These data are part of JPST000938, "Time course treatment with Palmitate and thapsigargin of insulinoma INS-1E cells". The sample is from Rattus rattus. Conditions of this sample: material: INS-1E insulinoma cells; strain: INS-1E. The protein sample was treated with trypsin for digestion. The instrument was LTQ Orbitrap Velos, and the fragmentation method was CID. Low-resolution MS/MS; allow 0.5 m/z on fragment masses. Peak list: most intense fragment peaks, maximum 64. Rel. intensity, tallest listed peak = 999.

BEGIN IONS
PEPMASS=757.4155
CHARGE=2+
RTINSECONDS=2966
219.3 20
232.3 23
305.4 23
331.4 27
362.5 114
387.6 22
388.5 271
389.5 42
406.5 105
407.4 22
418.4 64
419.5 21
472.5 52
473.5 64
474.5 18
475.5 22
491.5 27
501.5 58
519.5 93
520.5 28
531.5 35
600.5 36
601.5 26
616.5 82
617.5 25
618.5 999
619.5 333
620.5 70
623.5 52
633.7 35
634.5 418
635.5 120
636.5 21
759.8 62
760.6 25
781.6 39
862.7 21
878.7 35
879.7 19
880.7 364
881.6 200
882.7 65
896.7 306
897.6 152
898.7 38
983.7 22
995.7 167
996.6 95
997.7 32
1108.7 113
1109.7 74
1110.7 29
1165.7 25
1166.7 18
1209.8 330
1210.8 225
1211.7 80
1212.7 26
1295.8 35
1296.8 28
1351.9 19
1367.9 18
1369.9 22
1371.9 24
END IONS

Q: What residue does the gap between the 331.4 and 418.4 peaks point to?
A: Measured gap 87.0 versus residue mass 87.0: a match to serine (S).

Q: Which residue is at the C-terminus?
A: Residue: arginine (R).

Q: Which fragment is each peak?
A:
- 232.3: y2
- 331.4: y3
- 418.4: y4
- 531.5: y5
- 618.5: y6
- 880.7: y8
- 995.7: y9
- 1108.7: y10
- 406.5: b1
- 519.5: b2
- 634.5: b3
- 781.6: b4
- 896.7: b5
- 983.7: b6
- 600.5: y6-H2O
- 862.7: y8-H2O
- 501.5: b2-H2O
- 616.5: b3-H2O
- 878.7: b5-H2O
- 1165.7: b8-H2O
- 491.5: a2
- 407.4: b1 13C
- 419.5: y4 13C
- 520.5: b2 13C
- 619.5: y6 13C
- 635.5: b3 13C
- 879.7: b5-H2O 13C
- 881.6: y8 13C
- 897.6: b5 13C
- 996.6: y9 13C
- 1109.7: y10 13C

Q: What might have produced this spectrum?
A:
1. [+304.2054]-TIDFDSLSVGR [90%]

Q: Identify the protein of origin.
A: Dihydropyrimidinase-related protein 2 (Dpysl2, A0A8I6ANE0, Rattus norvegicus), residues 49 to 59.

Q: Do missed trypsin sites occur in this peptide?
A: Missed sites: 0.